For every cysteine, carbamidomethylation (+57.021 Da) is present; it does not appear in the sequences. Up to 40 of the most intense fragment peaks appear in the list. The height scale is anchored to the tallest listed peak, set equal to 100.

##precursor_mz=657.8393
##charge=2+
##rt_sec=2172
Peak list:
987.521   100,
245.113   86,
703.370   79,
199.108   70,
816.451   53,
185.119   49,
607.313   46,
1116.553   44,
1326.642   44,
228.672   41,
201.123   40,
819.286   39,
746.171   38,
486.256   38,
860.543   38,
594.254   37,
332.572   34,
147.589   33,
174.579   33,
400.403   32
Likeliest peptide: TPEGNLISDVNR - good, 90%
Precursor mass error: +4.9 ppm
Bonds covered: 5 of 11
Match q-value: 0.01
Assigned peaks: 199.108 -> b2; 201.123 -> int IS; 607.313 -> y11²⁺; 703.370 -> y6; 816.451 -> y7; 987.521 -> y9; 1116.553 -> y10

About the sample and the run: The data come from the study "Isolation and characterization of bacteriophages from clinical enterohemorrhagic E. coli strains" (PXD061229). Sample conditions: organism: Escherichia phage; strain: phi346; material: CsCl-purified phage particles; shiga toxin gene: stx2a present. Protease for the digest: trypsin. Recorded with HCD fragmentation (instrument: Orbitrap Fusion Lumos).